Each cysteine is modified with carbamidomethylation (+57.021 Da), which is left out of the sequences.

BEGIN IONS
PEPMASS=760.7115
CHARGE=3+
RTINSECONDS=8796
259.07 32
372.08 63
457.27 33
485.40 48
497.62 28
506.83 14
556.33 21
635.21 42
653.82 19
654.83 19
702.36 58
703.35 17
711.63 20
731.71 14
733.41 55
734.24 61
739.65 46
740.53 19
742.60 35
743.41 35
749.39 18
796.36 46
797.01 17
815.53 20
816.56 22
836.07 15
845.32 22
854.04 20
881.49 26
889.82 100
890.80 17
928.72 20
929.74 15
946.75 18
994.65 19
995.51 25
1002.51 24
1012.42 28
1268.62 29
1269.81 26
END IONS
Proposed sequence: EM[Oxidation]LIADGIDPNELLNSLAAVK, carrying a calcium ion in place of two protons (+37.947 Da) at an undetermined site (prob. 40%); something else (prob. 60%)
Precursor neutral mass: 2279.113 Da
Interpreted peaks: y17^2+ at 889.82 | b3-H2O at 372.08 | y7 at 702.36 | b13^2+ at 733.41 | y15^2+ at 796.36 | y12^2+ at 635.21 | b2-H2O at 259.07 | y12 at 1268.62 | b9 at 1012.42 | b16-H2O^2+ at 881.49 | y12 M+1 at 1269.81 | y19^2+ at 1002.51 | b5-H2O at 556.33 | y8 at 815.53 | y13^2+ at 711.63 | y16^2+ at 854.04 | y9 at 928.72 | y7 M+1 at 703.35 | b9^2+ at 506.83

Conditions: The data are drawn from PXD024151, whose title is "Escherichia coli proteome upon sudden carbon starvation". Sample origin: Escherichia coli. Sample details: material: cells. The proteins underwent trypsin digestion. Instrument and fragmentation method: LTQ Orbitrap Elite, CID. MS2 resolution: low (0.5 m/z tolerance).